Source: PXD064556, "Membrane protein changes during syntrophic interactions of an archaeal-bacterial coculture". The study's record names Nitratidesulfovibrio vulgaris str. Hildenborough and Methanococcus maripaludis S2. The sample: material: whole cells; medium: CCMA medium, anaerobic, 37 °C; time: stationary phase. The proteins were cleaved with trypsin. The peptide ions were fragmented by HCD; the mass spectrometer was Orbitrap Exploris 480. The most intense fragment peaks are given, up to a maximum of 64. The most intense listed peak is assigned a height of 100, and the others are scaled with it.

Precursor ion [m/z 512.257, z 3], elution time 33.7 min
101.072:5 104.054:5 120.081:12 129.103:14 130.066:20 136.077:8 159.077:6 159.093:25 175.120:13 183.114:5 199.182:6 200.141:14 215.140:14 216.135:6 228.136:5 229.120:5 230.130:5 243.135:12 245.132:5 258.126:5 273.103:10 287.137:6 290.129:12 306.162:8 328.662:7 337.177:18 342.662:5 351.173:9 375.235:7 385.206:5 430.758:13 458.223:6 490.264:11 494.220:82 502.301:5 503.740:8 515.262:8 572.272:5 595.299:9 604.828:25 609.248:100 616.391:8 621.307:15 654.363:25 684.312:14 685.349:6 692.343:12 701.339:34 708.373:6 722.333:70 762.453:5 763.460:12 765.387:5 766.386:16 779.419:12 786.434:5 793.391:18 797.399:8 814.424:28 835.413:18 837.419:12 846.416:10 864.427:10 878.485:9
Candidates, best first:
#1 ADVSAQVATAMDSLR: 0.90
Matched intensity: 13%
Cleavages seen: 8 of 14
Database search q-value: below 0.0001
Stretches of unproven order: A1-Q6, S13-L14
Fragment matches: 101.072 imm(Q), 104.054 imm(M), 159.077 a2, 175.120 y1, 375.235 y3, 490.264 y4, 572.272 b6, 621.307 y5, 692.343 y6, 793.391 y7, 846.416 y8-18, 864.427 y8